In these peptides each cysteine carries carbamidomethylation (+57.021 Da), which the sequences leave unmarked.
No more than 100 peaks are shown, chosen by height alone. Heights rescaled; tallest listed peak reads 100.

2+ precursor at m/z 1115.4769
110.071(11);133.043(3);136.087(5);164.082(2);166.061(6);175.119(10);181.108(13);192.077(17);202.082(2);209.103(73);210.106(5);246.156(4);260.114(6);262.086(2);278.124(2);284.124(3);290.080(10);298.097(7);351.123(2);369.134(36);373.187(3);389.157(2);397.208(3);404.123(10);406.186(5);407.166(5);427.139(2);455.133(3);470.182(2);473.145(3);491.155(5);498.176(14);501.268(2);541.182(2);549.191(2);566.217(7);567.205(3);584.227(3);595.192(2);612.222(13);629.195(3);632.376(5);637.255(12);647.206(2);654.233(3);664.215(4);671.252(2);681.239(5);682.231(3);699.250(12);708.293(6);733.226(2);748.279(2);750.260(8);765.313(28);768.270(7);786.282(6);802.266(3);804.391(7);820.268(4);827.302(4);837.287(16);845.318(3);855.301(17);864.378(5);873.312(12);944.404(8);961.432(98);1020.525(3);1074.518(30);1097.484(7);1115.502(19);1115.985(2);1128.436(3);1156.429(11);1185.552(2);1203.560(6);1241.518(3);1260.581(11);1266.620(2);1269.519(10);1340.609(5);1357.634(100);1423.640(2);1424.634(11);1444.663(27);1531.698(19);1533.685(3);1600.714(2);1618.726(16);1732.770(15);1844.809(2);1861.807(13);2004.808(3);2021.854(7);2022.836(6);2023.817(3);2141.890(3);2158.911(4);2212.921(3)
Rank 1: AHCENSSSPGELPVGAACCAR - high
Mods: only the fixed ones
Precursor error: +1.4 ppm
Share of listed intensity explained: 81%
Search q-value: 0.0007
Peak annotations:
mz,ion
110.071,imm(H)
133.043,imm(C(cam))
175.119,y1
181.108,a2
202.082,internal-NS
209.103,b2
210.106,b2 M+1
246.156,y2
262.086,internal-CE-CO
284.124,internal-PGE
290.080,internal-CE
298.097,internal-HC
351.123,b3-H2O
369.134,b3
389.157,y3-NH3
397.208,internal-PGEL
404.123,internal-CEN
406.186,y3
427.139,internal-HCE
470.182,a4
491.155,internal-CENS
498.176,b4
541.182,internal-HCEN
549.191,y4-NH3
566.217,y4
584.227,a5
595.192,b5-NH3
612.222,b5
637.255,y5
671.252,a6
681.239,b6-H2O
682.231,b6-NH3
699.250,b6
708.293,y6
748.279,y7-NH3
765.313,y7
768.270,b7-H2O
786.282,b7
845.318,a8
855.301,b8-H2O
864.378,y8
873.312,b8
944.404,y9-NH3
961.432,y9
1074.518,y10
1128.436,a11
1156.429,b11
1185.552,y11-H2O
1203.560,y11
1241.518,a12
1260.581,y12
1269.519,b12
1340.609,y13-NH3
1357.634,y13
1444.663,y14
1531.698,y15
1600.714,y16-H2O
1618.726,y16
1732.770,y17
1861.807,y18
2004.808,y19-NH3
2021.854,y19
2141.890,y20-NH3
2158.911,y20

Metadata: The study's record names Spodoptera frugiperda and Trichoplusia ni. The sample: strain: Sf21; material: cells; extract: tryptic peptides, high pH reversed-phase prefractionated; method: MaxQuant Andromeda peak list, HCD FTMS. The digest was prepared with trypsin. Note that fragments of known charge are reported as if singly charged.